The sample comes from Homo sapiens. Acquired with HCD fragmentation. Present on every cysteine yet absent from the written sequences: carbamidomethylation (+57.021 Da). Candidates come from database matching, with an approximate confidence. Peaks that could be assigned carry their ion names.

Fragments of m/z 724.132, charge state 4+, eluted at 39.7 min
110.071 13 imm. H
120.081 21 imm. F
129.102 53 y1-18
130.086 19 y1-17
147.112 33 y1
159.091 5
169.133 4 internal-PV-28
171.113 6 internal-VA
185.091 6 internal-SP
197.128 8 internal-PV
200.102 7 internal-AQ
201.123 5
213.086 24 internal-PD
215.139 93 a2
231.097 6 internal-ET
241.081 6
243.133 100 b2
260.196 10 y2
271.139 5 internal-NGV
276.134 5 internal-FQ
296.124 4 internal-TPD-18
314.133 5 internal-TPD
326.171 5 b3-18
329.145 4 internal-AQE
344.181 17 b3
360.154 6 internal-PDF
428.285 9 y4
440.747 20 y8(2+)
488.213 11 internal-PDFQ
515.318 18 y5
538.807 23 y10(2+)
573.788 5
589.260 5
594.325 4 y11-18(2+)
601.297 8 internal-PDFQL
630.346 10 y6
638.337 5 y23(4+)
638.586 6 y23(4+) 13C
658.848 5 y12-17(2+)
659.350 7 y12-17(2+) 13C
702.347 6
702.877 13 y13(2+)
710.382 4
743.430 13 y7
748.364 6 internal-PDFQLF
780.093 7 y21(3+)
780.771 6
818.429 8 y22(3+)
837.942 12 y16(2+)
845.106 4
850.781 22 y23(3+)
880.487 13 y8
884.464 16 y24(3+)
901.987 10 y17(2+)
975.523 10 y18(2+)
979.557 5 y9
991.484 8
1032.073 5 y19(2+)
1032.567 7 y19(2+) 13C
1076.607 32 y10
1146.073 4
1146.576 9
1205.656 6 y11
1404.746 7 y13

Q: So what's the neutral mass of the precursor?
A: Result 2892.499 Da; calc: (m/z − 1.00728) × 4.

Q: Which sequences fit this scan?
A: LETPDFQLFKNGVAQEPVHLDSPAIK
Confidence: firm, 99%